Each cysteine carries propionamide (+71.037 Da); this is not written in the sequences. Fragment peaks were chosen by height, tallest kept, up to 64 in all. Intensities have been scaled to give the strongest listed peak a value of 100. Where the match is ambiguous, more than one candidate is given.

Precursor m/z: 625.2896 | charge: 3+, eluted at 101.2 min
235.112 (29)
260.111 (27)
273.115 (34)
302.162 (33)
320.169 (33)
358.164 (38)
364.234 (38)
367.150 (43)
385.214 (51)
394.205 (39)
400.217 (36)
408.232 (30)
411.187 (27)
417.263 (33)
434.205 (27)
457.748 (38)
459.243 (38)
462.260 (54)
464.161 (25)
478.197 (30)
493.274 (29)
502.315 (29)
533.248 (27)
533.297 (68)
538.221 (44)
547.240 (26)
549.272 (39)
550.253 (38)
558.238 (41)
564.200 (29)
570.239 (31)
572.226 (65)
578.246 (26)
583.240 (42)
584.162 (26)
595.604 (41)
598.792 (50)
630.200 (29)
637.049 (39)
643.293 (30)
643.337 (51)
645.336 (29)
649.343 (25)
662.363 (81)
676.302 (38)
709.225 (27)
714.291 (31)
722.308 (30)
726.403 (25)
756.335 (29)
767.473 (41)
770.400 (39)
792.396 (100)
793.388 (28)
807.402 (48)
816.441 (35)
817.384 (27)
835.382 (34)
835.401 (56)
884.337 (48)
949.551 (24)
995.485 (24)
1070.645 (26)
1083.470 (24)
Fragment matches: 462.260 -> y4, 533.297 -> y5 +A, 792.396 -> y7 +MQ, 235.112 -> b2 +AY, 578.246 -> b5 +DDL, 643.337 -> y6-18, 550.253 -> a5
Putative peptide: AYDDLLDEFMQAVTDK, probable, 90%
Mods: none | Theoretical neutral mass: 1872.8451 Da | Bonds covered: 5 of 15 | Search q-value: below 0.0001 | From protein: NADP-dependent malic enzyme, mitochondrial (ME3, Q16798) | Protein's organism: Homo sapiens | Order not fixed by the main ion series: A1-Y2, D3-L5, L6-F9, M10-Q11, V13-K16

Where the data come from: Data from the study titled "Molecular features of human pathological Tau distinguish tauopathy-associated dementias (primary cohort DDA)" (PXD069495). Source organism: Homo sapiens. Sample conditions: material: cerebral cortex; clinical group: chronic traumatic encephalopathy; extract: sarkosyl-insoluble fraction. Digested with trypsin. The measurements were made on timsTOF Pro.